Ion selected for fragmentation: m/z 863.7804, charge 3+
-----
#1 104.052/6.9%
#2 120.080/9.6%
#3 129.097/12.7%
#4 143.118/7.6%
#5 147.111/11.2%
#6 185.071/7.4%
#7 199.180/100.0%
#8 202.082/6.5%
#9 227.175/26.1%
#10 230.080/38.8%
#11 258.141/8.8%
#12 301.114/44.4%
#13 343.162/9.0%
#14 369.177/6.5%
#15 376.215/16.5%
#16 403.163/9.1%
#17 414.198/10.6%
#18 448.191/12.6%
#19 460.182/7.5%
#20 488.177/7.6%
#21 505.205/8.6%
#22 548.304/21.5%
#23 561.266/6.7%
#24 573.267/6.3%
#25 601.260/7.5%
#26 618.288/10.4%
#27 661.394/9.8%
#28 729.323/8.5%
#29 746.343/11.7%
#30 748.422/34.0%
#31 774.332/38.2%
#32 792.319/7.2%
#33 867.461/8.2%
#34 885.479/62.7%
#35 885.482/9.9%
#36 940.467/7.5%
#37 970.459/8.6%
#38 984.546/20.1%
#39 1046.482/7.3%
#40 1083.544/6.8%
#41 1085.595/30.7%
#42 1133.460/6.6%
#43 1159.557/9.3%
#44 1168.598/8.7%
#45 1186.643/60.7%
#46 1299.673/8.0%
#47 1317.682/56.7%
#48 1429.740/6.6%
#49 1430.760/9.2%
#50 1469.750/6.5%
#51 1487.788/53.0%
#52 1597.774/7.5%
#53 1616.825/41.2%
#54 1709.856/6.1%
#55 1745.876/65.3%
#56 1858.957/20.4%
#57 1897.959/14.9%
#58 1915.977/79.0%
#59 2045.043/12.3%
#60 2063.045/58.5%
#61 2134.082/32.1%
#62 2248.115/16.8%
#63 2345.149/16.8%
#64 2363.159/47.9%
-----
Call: IIN(+0.98)NAFGIEEGLMTTVHSITATQK
Chance of being right: 0.45
Lower-ranked matches: IINN(+0.98)AFGIEEGLMTTVHSITATQK 0.40; IINNAFGIEEGLMTTVHSITATQK with an M+1 precursor 0.15
What each peak is (first sequence): 147.111 y_1; 376.215 y_3; 548.304 y_5; 661.394 y_6; 748.422 y_7; 885.479 y_8; 984.546 y_9; 1085.595 y_10; 1186.643 y_11; 1317.682 y_12; 1430.760 y_13; 1487.788 y_14; 1616.825 y_15; 1745.876 y_16; 1858.957 y_17; 1915.977 y_18; 2063.045 y_19; 2134.082 y_20; 2248.115 y_21; 2363.159 y_22; 227.175 b_2; 1159.557 b_11; 258.141 y_2-NH3; 867.461 y_8-H2O; 1299.673 y_12-H2O; 1897.959 y_18-H2O; 2045.043 y_19-H2O; 2345.149 y_22-H2O; 199.180 a_2; 301.114 int N(+0.98)NA; 343.162 int IN(+0.98)N; 414.198 int IN(+0.98)NA; 104.052 immonium M; 120.080 immonium F

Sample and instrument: The enzyme used for digestion was trypsin.